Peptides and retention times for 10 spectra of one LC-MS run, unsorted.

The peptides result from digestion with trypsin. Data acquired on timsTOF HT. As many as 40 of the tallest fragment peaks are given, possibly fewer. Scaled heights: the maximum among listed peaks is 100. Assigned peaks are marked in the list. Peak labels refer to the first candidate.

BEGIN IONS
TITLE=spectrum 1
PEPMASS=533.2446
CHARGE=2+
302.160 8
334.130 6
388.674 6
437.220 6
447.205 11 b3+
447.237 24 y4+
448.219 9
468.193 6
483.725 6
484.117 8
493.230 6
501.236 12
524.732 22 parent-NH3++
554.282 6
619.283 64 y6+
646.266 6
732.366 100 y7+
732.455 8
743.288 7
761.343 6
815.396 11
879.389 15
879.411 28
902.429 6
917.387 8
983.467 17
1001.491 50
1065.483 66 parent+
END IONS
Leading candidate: WM(+15.99)LGDWGGK - very high, 98%
Elution time: 66.5 minutes

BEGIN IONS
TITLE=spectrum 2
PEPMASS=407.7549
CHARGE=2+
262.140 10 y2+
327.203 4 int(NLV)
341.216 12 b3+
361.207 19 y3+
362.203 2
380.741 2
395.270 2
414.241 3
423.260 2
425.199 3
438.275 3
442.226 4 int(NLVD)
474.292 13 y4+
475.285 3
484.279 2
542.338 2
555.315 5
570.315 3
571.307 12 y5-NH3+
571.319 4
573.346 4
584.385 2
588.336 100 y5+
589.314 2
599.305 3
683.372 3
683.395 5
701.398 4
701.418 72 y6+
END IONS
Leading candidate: LLNLVDK - very high, 99%
Elution time: 53.3 minutes

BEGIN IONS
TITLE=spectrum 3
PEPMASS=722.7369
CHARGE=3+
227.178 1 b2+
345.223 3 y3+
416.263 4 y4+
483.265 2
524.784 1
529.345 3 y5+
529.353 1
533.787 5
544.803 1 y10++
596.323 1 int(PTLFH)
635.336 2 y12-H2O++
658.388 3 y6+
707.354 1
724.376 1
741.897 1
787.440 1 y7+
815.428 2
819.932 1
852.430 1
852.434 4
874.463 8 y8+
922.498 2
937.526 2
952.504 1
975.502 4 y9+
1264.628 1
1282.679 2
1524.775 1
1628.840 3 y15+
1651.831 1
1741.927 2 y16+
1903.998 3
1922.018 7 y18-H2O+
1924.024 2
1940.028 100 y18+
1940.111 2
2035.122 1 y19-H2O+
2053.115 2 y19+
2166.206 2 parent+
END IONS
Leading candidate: LLPTLFHGAQLTSEEIAGLR - very high, 99%
Elution time: 85.4 minutes

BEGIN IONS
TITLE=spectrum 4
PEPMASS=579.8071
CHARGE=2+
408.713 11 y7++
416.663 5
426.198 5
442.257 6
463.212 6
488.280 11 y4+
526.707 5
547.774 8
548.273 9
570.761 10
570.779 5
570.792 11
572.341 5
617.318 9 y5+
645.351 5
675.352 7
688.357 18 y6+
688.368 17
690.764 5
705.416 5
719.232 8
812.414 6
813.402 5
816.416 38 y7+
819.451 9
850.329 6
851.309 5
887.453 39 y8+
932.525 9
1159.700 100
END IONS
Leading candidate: ASLAQAEAELR - high, 90%
Elution time: 53.2 minutes

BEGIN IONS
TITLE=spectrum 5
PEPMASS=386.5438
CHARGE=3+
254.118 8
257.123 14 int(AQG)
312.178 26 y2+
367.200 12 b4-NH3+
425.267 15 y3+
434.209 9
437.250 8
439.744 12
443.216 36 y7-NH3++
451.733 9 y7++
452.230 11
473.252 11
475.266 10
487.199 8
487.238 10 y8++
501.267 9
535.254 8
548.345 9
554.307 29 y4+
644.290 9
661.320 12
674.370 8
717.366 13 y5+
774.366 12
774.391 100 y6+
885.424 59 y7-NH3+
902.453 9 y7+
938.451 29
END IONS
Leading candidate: IAAQGYEIHR - very high, 99%
Elution time: 35.9 minutes

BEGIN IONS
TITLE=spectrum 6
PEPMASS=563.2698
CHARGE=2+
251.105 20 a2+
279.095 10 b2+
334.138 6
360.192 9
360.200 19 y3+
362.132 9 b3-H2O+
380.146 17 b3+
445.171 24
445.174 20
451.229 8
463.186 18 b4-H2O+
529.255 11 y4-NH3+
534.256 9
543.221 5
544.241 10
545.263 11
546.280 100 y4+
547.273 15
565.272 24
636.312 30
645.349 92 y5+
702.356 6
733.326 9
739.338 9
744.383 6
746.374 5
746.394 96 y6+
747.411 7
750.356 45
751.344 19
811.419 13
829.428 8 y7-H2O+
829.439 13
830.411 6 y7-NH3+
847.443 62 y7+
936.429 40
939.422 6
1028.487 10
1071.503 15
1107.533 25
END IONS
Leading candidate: DYTTVWGQR - very high, 99%
Elution time: 51.5 minutes

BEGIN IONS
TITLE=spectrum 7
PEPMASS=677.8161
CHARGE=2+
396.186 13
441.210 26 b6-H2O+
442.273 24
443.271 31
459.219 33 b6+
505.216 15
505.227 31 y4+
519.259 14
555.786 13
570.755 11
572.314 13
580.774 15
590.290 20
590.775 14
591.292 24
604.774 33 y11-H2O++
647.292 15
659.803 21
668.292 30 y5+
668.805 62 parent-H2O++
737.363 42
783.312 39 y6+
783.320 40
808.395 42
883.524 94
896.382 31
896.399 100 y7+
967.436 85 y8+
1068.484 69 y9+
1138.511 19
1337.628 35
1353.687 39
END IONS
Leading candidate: GASATALDYDDQK - very high, 99%
Elution time: 38.0 minutes

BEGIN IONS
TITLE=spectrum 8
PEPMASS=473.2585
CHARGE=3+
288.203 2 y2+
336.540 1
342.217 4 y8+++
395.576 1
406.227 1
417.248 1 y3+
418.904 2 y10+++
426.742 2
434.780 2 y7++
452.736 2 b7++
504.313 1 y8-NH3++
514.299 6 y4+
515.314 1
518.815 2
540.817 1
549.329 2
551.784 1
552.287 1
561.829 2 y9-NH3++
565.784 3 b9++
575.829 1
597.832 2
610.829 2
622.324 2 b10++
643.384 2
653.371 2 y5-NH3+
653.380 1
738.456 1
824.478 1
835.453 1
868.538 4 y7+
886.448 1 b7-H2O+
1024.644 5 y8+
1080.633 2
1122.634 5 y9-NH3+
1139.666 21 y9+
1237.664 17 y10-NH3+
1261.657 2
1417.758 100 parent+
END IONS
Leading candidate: YDDRVVRPEIR - very high, 99%
Elution time: 39.3 minutes

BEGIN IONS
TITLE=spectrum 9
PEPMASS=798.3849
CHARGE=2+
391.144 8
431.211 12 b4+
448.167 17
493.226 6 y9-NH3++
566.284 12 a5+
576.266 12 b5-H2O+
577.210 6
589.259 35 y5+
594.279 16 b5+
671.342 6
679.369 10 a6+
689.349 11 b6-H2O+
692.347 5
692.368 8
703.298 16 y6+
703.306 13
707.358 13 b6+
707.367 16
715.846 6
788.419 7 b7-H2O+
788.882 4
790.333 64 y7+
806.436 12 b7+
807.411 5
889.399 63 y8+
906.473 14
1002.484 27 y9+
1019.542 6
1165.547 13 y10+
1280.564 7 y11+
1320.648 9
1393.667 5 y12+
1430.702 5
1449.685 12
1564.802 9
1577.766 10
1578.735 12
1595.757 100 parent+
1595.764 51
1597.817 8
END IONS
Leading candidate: TTLDYIVSNPDDSR - very high, 99%
Elution time: 56.7 minutes

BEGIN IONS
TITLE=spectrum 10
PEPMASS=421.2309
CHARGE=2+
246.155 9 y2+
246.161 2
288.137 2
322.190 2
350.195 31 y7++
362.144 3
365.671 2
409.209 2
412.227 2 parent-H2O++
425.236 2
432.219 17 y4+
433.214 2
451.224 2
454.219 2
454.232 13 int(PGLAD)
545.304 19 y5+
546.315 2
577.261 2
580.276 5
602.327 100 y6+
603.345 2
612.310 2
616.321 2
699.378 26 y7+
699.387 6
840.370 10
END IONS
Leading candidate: AAPGLADAR - very high, 99%
Elution time: 31.0 minutes